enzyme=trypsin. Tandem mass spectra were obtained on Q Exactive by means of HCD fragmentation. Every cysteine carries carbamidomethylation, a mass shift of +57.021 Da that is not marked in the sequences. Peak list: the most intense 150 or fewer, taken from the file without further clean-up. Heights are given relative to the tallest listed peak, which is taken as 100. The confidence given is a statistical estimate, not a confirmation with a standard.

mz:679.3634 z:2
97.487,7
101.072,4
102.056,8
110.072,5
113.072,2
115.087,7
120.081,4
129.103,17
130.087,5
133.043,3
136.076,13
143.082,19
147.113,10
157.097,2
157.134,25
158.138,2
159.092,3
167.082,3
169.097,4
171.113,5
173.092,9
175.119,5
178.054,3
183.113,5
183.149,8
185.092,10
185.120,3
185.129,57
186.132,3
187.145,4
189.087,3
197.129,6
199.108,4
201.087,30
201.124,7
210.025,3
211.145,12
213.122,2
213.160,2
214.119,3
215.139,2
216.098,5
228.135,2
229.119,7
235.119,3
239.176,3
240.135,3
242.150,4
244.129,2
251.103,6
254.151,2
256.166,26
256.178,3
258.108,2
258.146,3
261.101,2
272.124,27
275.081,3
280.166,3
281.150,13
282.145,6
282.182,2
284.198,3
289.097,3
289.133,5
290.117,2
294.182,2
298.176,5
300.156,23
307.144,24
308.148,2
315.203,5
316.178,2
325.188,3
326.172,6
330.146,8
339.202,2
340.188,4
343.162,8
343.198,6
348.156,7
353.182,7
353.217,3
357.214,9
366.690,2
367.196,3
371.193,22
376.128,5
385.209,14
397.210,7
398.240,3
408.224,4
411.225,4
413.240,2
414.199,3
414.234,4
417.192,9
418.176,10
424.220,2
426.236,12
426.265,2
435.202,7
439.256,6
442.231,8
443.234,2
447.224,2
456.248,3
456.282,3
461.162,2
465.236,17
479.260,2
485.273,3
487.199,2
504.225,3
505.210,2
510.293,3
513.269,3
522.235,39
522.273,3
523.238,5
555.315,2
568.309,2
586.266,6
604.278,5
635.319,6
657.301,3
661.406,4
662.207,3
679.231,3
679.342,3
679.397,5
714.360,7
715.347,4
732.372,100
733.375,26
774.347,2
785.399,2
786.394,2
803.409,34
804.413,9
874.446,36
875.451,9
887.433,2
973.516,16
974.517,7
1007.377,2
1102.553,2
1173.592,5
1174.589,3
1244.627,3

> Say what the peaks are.
y1 = 147.11 | y2 = 307.14 | y3 = 435.20 | y4 = 522.24 | y5 = 635.32 | y6 = 732.37 | y6++ = 366.69 | y7 = 803.41 | y8 = 874.45 | y9 = 973.52 | y10 = 1102.55 | y11 = 1173.59 | y12 = 1244.63 | b2 = 185.13 | b3 = 256.17 | b4 = 385.21 | b6 = 555.32 | y1-H2O = 129.10 | y1-NH3 = 130.09 | y2-H2O = 289.13 | y2-NH3 = 290.12 | y3-H2O = 417.19 | y3-NH3 = 418.18 | y4-H2O = 504.23 | y4-NH3 = 505.21 | y6-H2O = 714.36 | y6-NH3 = 715.35 | y7-H2O = 785.40 | b4-H2O = 367.20 | a2 = 157.13 | a4 = 357.21 | int(AA-CO) = 115.09 | int(AA) = 143.08 | int(AP) = 169.10 | int(VA) = 171.11 | int(AE-CO) = 173.09 | int(IS-H2O) = 183.11 | int(PI-CO) = 183.15 | int(AE) = 201.09 | int(IS) = 201.12 | int(PI) = 211.15 | int(SQ) = 216.10 | int(EV) = 229.12 | int(AAP) = 240.14 | int(VAA) = 242.15 | int(QC-CO) = 261.10 | int(AAE) = 272.12 | int(PIS-H2O) = 280.17 | int(AEV-H2O) = 282.15 | int(API) = 282.18 | int(QC) = 289.10 | int(PIS) = 298.18 | int(AEV) = 300.16 | int(VAAP) = 339.20 | int(AAPI) = 353.22 | int(AAEV) = 371.19 | int(SQC) = 376.13 | int(PISQ) = 426.24 | int(PISQC) = 586.27 | immonium Q = 101.07 | immonium E = 102.06 | immonium C(cam) = 133.04 | a2 iso1 = 158.14 | b2 iso1 = 186.13 | y2 iso1 = 308.15 | y4 iso1 = 523.24 | y6 iso1 = 733.38 | y7 iso1 = 804.41 | y8 iso1 = 875.45 | y9 iso1 = 974.52 | y11 iso1 = 1174.59

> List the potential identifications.
IAAEVAAPISQCK, 99%

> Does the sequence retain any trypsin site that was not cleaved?
No.